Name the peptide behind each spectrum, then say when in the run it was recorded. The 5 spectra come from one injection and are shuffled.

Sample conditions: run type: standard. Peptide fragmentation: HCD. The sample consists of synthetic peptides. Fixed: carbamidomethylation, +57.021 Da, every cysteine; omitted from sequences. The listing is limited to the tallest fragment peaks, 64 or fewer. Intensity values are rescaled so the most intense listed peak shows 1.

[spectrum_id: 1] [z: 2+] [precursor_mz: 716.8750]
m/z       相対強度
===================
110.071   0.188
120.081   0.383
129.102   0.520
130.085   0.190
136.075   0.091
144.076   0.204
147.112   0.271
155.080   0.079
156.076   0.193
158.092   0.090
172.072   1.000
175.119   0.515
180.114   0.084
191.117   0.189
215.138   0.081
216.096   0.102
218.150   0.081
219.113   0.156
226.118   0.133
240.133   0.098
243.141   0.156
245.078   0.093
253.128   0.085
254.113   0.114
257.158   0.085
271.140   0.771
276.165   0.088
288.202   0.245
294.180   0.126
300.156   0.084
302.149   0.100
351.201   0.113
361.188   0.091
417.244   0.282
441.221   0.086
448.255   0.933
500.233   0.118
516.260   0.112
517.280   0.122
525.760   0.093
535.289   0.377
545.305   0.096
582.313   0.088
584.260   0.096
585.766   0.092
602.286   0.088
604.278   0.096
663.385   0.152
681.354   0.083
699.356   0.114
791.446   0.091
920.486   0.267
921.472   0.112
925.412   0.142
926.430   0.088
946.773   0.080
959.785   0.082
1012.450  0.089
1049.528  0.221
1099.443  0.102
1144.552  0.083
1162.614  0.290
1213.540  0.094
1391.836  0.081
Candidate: NGVLEEQKSPGFK
Est. probability: 99%
Matched peaks:
m/z 147.112: y1
m/z 294.180: y2
m/z 351.201: y3
m/z 448.255: y4
m/z 535.289: y5
m/z 663.385: y6
m/z 791.446: y7
m/z 920.486: y8
m/z 1049.528: y9
m/z 1162.614: y10
m/z 172.072: b2
m/z 271.140: b3
m/z 129.102: y1-H2O
m/z 130.085: y1-NH3
m/z 517.280: y5-H2O
m/z 516.260: y9-H2O++
m/z 253.128: b3-H2O
m/z 254.113: b3-NH3
m/z 441.221: b8-NH3++
m/z 144.076: a2
m/z 155.080: internal PG
m/z 302.149: internal PGF
m/z 500.233: internal LEEQ
m/z 120.081: F immonium
tR = 23.5 min

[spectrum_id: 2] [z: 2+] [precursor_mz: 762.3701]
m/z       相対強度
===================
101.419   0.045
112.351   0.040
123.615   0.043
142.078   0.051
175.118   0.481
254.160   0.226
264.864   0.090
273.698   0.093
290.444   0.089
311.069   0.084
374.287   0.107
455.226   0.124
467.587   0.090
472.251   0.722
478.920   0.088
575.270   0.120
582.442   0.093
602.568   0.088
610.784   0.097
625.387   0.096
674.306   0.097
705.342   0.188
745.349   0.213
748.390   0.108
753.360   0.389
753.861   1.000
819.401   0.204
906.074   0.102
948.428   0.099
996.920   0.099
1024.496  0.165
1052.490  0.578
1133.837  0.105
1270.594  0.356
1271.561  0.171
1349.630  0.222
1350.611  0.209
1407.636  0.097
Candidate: PRGHQEAFEPAER
Est. probability: 99%
Matched peaks:
m/z 175.118: y1
m/z 472.251: y4
m/z 819.401: y7
m/z 948.428: y8
m/z 1270.594: y11
m/z 254.160: b2
m/z 705.342: b6
m/z 1052.490: b9
m/z 575.270: b10++
m/z 610.784: b11++
m/z 1349.630: b12
m/z 455.226: y4-NH3
m/z 1024.496: a9
m/z 753.360: p-H2O++
m/z 753.861: p-NH3++
tR = 15.0 min

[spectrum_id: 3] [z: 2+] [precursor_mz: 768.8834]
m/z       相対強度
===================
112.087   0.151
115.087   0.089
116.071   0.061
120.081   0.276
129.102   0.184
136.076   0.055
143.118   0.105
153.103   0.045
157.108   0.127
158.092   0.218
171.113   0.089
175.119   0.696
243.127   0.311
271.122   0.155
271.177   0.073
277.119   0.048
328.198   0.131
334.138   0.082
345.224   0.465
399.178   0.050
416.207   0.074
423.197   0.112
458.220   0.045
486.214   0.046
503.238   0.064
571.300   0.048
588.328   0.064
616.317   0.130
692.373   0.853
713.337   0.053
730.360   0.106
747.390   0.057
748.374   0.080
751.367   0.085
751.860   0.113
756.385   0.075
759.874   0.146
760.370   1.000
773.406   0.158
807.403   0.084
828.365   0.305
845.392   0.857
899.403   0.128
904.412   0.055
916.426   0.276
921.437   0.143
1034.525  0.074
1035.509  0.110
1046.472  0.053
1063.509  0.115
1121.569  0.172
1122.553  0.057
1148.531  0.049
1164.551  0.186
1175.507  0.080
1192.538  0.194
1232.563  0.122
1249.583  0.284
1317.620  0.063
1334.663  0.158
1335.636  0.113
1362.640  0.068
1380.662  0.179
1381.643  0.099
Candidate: RMQSINDAFEGLR
Est. probability: 99%
Matched peaks:
m/z 175.119: y1
m/z 345.224: y3
m/z 692.373: y6
m/z 807.403: y7
m/z 921.437: y8
m/z 1034.525: y9
m/z 1121.569: y10
m/z 1380.662: y12
m/z 416.207: b3
m/z 503.238: b4
m/z 616.317: b5
m/z 730.360: b6
m/z 845.392: b7
m/z 423.197: b7++
m/z 916.426: b8
m/z 1063.509: b9
m/z 1192.538: b10
m/z 1249.583: b11
m/z 1362.640: b12
m/z 157.108: y1-H2O
m/z 158.092: y1-NH3
m/z 271.177: y2-NH3
m/z 328.198: y3-NH3
m/z 904.412: y8-NH3
m/z 271.122: b2-NH3
m/z 399.178: b3-NH3
m/z 486.214: b4-NH3
m/z 713.337: b6-NH3
m/z 828.365: b7-NH3
m/z 899.403: b8-NH3
m/z 1046.472: b9-NH3
m/z 1175.507: b10-NH3
m/z 588.328: a5
m/z 1035.509: a9
m/z 1164.551: a10
m/z 759.874: p-H2O++
m/z 760.370: p-NH3++
m/z 143.118: internal GL-CO
m/z 171.113: internal GL
m/z 277.119: internal FE
m/z 334.138: internal DAF
m/z 112.087: R-NH3 immonium
m/z 120.081: F immonium
tR = 36.2 min

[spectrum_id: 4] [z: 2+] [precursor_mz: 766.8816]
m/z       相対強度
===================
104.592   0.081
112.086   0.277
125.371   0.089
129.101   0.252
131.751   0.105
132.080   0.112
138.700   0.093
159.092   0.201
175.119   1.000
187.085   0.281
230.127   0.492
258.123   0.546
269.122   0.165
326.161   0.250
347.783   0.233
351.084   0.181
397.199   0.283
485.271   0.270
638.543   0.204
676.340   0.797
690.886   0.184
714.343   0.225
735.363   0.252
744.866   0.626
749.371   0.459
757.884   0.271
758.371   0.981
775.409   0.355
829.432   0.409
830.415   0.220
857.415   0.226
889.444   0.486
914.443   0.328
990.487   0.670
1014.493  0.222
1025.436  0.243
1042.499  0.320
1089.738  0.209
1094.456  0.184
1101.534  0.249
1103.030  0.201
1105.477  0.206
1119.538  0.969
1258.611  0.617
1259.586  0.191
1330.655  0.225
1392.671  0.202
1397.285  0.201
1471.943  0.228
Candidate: AWRETNVGQNTTR
Est. probability: 99%
Matched peaks:
m/z 175.119: y1
m/z 676.340: y6
m/z 775.409: y7
m/z 889.444: y8
m/z 990.487: y9
m/z 1119.538: y10
m/z 258.123: b2
m/z 758.371: b6
m/z 857.415: b7
m/z 914.443: b8
m/z 1042.499: b9
m/z 1101.534: y10-H2O
m/z 1258.611: y11-NH3
m/z 397.199: b3-NH3
m/z 230.127: a2
m/z 829.432: a7
m/z 757.884: p-H2O++
m/z 112.086: R-NH3 immonium
m/z 159.092: W immonium
tR = 17.6 min

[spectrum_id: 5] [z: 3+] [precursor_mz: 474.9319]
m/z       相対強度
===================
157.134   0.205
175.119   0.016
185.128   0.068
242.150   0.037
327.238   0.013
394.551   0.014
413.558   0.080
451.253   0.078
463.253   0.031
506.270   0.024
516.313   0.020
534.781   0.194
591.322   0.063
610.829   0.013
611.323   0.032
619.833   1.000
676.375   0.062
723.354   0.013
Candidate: ALGLGHRSDELVR
Est. probability: 99%
Matched peaks:
m/z 175.119: y1
m/z 516.313: y4
m/z 506.270: y8++
m/z 534.781: y9++
m/z 591.322: y10++
m/z 394.551: y10+++
m/z 619.833: y11++
m/z 413.558: y11+++
m/z 676.375: y12++
m/z 451.253: y12+++
m/z 185.128: b2
m/z 242.150: b3
m/z 610.829: y11-H2O++
m/z 611.323: y11-NH3++
m/z 157.134: a2
tR = 24.3 min